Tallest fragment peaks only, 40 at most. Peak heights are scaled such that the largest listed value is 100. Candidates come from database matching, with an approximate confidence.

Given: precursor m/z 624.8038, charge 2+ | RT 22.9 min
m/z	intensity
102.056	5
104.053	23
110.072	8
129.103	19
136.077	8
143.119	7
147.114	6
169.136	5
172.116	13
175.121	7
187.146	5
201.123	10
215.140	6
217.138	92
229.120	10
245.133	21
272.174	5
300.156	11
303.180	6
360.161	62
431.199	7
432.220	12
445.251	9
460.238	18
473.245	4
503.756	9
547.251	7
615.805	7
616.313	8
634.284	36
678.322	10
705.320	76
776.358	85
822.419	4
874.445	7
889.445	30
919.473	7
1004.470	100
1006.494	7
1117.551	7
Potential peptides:
* MIDLAASDEAGR (confidence 99%)
Modified residues: none; Explained intensity: 79%; Backbone bonds with an ion: 10 of 11; Stretches of unproven order: A10-G11
What each peak is: y10 1004.47, a2 217.14, y8 776.36, y7 705.32, b3 360.16, y6 634.28, y9 889.45, Imm-M 104.05, b2 245.13, y4 432.22, internal DLA 300.16, internal ID 229.12, internal ID-28 201.12, a4 445.25, y5 547.25, y11 1117.55, y1 175.12, y3 303.18, Imm-E 102.06, b4 473.25

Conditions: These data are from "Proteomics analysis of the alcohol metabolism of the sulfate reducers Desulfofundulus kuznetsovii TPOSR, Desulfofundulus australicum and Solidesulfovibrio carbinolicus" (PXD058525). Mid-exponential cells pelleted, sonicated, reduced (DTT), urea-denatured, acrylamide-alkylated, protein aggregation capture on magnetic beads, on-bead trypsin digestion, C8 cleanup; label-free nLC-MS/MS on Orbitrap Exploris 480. Sample conditions: material: cells; genotype: wild type; treatment: electron donor: methanol; dose: 20 mM; medium: sulfate basal medium with cobalt and vitamin B12; time: mid-exponential phase. The peptides come from proteins digested with trypsin. Mass spectrometer: Orbitrap Exploris 480. Fragmentation method: HCD.